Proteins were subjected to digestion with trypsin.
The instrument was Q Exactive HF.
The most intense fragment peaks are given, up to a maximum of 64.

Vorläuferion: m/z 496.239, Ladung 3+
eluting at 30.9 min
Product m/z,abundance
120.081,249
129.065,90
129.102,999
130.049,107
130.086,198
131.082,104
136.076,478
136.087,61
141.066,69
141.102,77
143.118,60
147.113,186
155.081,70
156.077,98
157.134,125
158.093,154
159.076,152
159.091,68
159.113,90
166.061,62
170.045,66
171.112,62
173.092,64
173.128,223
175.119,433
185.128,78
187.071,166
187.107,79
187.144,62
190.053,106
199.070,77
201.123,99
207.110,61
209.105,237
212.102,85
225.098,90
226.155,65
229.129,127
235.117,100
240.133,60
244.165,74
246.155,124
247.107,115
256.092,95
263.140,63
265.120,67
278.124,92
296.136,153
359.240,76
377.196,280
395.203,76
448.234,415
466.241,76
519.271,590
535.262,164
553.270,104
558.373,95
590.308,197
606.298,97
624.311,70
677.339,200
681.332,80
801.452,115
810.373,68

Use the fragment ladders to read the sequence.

The 3+ precursor ion, m/z 496.239, has neutral mass 1485.695 Da.

The y series is read from the C-terminus and starts from water plus a proton (19.018):
y1 175.119: +156.101 = R
y2 246.155: +71.036 = A
y3 377.196: +131.041 = M
y4 448.234: +71.038 = A
y5 519.271: +71.037 = A
y6 590.308: +71.037 = A
y7 677.339: +87.031 = S
From the last y ion to the intact peptide (MH+): 809.36 = an open gap

b ladder as read from the N-terminus, with a proton (1.007) as the base:
b2 209.105: +208.098 = a mass that would fit A + H
b3 296.136: +87.031 = S
b4 395.203: +99.067 = V
b5 466.241: +71.038 = A
b6 553.270: +87.029 = S
b7 624.311: +71.041 = A
b8 681.332: +57.021 = G
b9 810.373: +129.041 = E

Reading, N- to C-terminus: <gap 208.098>SVASAGESAAAMAR (unresolved stretches are given as masses).

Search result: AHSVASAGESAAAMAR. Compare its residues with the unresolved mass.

208.098 = AH (calculated 208.096)
Peptide mass: 1485.699 Da (calculated).

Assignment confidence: secure
Peak assignments:
ion	m/z
int(AG)	129.065
int(AS-28)	131.082
int(AS-18)	141.066
int(VA-28)	143.118
y1-17	158.093
int(AS)	159.076
int(SV-28)	159.113
int(VA)	171.112
y1	175.119
int(GE)	187.071
int(SV)	187.107
b2	209.105
int(HS)	225.098
y2-17	229.129
y2	246.155
b3-18	278.124
b3	296.136
y3	377.196
b4	395.203
y4	448.234
b5	466.241
y5	519.271
b6-18	535.262
b6	553.270
y6	590.308
b7-18	606.298
b7	624.311
y7	677.339
b8	681.332
b9	810.373